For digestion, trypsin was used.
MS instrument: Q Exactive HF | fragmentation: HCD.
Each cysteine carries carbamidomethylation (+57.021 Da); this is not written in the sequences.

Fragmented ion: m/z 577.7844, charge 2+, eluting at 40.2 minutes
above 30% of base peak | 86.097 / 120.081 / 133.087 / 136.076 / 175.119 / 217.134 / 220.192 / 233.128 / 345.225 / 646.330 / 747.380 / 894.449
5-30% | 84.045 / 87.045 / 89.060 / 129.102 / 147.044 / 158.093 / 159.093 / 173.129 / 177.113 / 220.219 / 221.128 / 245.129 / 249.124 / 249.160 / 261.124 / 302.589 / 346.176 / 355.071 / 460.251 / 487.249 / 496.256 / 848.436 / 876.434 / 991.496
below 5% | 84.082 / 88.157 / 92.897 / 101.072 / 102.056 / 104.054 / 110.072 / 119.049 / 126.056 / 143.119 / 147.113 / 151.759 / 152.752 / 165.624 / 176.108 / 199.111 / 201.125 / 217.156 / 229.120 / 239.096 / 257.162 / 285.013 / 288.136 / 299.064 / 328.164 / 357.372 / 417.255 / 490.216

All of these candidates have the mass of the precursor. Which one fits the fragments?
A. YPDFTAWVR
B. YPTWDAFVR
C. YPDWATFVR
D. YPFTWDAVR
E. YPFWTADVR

D. Matched fragment ions of the b and y series: 5 for A, 5 for B, 5 for C, 9 for D and 7 for E.

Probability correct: 99%
Peak assignments:
y1 +R 175.119
y3 +AV 345.225
y4 +D 460.251
y5 +W 646.330
y6 +T 747.380
y7 +F 894.449
y8 +P 991.496
y8^2 496.256
b2 +YP 261.124
y1-17 158.093
y2-17 257.162
y7-18 876.434
y8-18^2 487.249
a2 233.128
internal-PF-28 217.134
internal-FT-28 221.128
internal-PF 245.129
internal-FT 249.124
internal-TW 288.136
internal-PFT-18 328.164
internal-PFT 346.176
immonium F 120.081
immonium Y 136.076
immonium W 159.093